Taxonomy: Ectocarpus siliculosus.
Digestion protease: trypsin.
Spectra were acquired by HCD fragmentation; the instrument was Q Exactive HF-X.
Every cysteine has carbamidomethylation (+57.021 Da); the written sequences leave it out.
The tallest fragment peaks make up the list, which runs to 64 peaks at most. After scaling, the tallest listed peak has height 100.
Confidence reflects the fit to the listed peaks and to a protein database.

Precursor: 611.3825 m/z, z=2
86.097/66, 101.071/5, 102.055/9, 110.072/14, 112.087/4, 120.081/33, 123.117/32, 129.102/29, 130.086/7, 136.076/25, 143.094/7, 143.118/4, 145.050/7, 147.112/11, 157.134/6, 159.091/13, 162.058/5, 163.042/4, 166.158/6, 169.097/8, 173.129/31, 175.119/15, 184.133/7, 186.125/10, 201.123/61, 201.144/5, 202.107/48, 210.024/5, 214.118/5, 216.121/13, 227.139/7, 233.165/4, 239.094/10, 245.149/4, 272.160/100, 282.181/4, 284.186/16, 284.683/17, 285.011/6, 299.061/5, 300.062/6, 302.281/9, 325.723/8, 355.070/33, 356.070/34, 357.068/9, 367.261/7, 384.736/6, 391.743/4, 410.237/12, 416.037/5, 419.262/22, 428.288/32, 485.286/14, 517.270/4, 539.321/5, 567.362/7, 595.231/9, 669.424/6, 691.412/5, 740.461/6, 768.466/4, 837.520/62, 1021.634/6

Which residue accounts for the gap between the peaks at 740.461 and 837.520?
Peak-to-peak difference 97.059; matches proline (P), residue mass 97.053.

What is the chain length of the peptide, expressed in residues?
12 residues.

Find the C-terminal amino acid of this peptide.
K = lysine.

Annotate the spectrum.
y1 +K (147.112); y4 +PLA (428.288); y6 +LQ (669.424); y7 +A (740.461); y8 +P (837.520); y8²⁺ (419.262); y10 +AL (1021.634); b2 +SL (201.123); b3 +A (272.160); y1-H2O (129.102); y1-NH3 (130.086); y5-NH3 (539.321); a2 (173.129); internal PA (169.097); internal ALP (282.181); internal PALQ (410.237); imm L/I (86.097); imm Q (101.071)

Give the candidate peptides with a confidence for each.
SLALPALQPLAK (prob. 0.99)

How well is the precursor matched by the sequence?
Calculated m/z 611.3819 implies an error of +1.0 ppm.

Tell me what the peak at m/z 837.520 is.
Identity of m/z 837.520: y8 - the last 8 residues (PALQPLAK), charge 1+.

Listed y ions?
y1, y4, y6, y7, y8 and y10.

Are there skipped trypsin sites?
Zero missed sites.